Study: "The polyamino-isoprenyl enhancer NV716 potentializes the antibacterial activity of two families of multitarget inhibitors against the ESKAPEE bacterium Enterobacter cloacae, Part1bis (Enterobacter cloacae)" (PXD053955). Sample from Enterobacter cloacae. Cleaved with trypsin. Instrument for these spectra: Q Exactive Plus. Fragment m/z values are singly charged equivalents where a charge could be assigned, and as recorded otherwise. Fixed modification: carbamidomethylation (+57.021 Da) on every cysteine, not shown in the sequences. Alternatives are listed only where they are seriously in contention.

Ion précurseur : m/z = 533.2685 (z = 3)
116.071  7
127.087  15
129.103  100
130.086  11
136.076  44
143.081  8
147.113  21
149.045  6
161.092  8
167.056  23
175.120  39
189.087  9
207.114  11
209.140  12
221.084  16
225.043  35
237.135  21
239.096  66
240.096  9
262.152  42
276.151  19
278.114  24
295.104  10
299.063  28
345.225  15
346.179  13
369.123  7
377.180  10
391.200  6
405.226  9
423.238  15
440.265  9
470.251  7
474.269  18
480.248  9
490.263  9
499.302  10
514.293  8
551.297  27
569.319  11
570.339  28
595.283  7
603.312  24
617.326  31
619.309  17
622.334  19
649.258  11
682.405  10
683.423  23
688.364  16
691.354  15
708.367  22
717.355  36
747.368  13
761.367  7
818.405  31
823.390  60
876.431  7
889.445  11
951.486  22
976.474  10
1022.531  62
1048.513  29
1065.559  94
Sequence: HVSVQASATNEEAVR
P(correct): 99%
Not ruled out: none found
Calculated mass: 1596.7856 Da | Explained intensity: 24% | Cleavages seen: 11 of 14 | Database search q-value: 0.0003 | Observed mass: 1596.784 Da
Peak identities:
| m/z | ion |
|---|---|
| 175.120 | y1+ |
| 345.225 | y3+ |
| 474.269 | y4+ |
| 603.312 | y5+ |
| 717.355 | y6+ |
| 818.405 | y7+ |
| 889.445 | y8+ |
| 976.474 | y9+ |
| 237.135 | b2+ |
| 423.238 | b4+ |
| 551.297 | b5+ |
| 276.151 | b5++ |
| 622.334 | b6+ |
| 405.226 | b4-H2O+ |
| 691.354 | b7-H2O+ |
| 346.179 | b7-H2O++ |
| 209.140 | a2+ |